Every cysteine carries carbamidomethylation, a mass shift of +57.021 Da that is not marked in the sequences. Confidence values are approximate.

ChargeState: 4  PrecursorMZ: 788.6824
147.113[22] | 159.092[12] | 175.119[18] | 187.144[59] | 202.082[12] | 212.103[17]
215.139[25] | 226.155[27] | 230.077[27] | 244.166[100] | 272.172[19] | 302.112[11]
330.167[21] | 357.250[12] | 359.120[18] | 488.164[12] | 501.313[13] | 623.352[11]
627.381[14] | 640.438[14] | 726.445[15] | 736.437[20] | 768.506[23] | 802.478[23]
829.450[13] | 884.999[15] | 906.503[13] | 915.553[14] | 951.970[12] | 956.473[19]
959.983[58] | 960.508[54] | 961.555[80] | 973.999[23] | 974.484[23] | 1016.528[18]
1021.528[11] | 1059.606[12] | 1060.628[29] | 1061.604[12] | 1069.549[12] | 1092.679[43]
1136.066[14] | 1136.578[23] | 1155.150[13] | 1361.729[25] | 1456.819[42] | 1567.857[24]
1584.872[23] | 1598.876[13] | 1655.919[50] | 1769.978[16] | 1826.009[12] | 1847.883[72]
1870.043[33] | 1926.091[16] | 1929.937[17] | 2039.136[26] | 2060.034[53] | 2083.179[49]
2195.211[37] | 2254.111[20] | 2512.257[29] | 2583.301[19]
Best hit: unknown

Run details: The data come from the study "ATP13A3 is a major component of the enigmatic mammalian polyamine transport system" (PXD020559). Source organism: Cricetulus griseus. Membrane fractions solubilised with amphipol A8-35, reduced with DTT, alkylated with iodoacetamide, trypsin digested; label-free nano LC-MS/MS (uPAC column, Ultimate 3000) on a Q Exactive HF, HCD fragmentation, processed with MaxQuant. Sample conditions: strain: CHO cells; material: cells; extract: membrane fraction. Digested with trypsin. Instrument of acquisition: Q Exactive HF. Note that fragments of known charge are reported as if singly charged.